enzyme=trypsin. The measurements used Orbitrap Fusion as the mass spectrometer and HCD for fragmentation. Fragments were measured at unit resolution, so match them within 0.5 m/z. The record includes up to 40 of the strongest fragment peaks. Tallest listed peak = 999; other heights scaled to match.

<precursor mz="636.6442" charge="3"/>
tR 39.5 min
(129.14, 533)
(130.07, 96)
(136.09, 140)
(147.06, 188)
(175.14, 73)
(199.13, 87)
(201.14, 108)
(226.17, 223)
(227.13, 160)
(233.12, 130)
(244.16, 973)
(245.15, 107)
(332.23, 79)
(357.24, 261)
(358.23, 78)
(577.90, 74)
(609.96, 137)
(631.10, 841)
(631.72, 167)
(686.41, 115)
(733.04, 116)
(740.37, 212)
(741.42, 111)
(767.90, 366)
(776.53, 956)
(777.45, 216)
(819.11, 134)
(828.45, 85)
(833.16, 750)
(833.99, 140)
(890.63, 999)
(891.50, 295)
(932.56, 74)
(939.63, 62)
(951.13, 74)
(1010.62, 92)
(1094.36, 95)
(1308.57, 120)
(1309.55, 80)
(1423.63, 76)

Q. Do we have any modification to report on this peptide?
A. Nope.

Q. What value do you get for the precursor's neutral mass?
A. It comes to 1906.911 Da, via (m/z − 1.00728) × 3.

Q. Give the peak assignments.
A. 147.06 is y1 | 357.24 is y3 | 686.41 is y6 | 609.96 is y10^2+ | 733.04 is y12^2+ | 890.63 is y15^2+ | 776.53 is b13^2+ | 129.14 is y1-18 | 828.45 is b7-18 | 226.17 is y2-18 or b2-18 | 244.16 is y2 or b2 | 833.16 is y14^2+ or b14^2+ | 358.23 is y3 isotope

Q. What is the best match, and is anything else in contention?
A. KDAEMDRNFDTLDLPK
Certainty: confident

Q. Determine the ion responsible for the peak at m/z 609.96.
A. The ion at m/z 609.96 is y10^2+, corresponding to the last 10 residues (RNFDTLDLPK), charge 2+.